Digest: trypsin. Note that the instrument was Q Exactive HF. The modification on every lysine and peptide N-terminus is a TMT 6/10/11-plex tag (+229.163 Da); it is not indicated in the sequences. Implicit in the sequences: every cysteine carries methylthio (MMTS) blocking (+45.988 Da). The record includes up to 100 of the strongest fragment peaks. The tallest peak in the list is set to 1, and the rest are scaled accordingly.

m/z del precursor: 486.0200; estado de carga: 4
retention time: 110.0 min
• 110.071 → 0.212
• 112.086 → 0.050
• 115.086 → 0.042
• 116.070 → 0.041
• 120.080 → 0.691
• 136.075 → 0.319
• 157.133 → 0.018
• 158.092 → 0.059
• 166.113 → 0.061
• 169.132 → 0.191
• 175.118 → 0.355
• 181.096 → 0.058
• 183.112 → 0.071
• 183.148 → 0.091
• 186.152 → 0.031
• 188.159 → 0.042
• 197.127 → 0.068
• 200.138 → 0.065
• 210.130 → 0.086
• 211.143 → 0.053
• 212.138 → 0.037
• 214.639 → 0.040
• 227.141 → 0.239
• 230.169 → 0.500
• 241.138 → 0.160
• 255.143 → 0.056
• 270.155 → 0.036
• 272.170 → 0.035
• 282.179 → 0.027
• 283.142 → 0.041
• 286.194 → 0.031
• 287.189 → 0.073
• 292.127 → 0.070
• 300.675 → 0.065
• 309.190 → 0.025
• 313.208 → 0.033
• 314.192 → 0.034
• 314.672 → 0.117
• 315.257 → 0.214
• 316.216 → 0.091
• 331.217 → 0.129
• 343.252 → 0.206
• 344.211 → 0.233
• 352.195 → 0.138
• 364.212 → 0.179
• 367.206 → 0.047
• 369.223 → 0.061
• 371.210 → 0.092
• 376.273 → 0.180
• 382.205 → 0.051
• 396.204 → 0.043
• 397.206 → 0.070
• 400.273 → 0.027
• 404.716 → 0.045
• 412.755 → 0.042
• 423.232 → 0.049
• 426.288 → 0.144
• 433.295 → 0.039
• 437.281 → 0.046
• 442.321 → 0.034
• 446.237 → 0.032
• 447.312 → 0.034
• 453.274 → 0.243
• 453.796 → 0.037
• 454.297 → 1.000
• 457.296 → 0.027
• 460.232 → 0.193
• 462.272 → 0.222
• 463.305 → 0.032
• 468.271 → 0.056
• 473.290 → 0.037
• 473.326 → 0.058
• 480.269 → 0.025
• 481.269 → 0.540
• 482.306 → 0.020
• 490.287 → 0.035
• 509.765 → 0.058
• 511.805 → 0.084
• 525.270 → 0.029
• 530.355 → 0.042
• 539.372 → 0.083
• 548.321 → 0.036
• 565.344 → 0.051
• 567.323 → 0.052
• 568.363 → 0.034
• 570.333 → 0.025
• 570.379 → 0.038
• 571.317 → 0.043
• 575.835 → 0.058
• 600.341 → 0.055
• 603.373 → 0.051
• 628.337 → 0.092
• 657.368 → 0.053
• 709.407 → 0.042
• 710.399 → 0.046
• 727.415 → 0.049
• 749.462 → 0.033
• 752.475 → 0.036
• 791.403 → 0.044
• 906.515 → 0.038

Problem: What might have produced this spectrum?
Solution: GGHFYQVPVPLADRR (firm)

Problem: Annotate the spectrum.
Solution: 110.071: imm. H | 112.086: imm. R-NH3 | 120.080: imm. F | 136.075: imm. Y | 158.092: y1-NH3 | 166.113: y2++ | 169.132: internal VP-CO | 175.118: y1 | 183.148: internal PL-CO | 197.127: internal VP | 211.143: internal PL | 230.169: intact tag | 241.138: b3++ | 282.179: internal PLA | 287.189: b1 | 292.127: internal YQ | 313.208: y2-H2O | 314.192: y2-NH3 | 314.672: b4++ | 316.216: a2 | 331.217: y2 | 344.211: b2 | 364.212: y6++ | 396.204: b5++ | 397.206: internal PLAD | 453.274: a3 | 460.232: b6++ | 462.272: y8++ | 481.269: b3 | 509.765: b7++ | 511.805: y9++ | 567.323: y10-NH3++ | 575.835: y10++ | 600.341: a4 | 628.337: b4 | 657.368: y11++ | 709.407: y6-H2O | 727.415: y6 | 791.403: b5 | 906.515: y8-NH3

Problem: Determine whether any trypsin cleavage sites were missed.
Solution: Yes, 1; the enzyme did not cut after R14.

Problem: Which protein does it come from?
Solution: Small ribosomal subunit protein uS7m (Mrps7, Q80X85, Mus musculus), residues 164 to 178; the same sequence is also encoded elsewhere (other genes: 1).

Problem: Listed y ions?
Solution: y1, y2, y6, y8, y9, y10 and y11.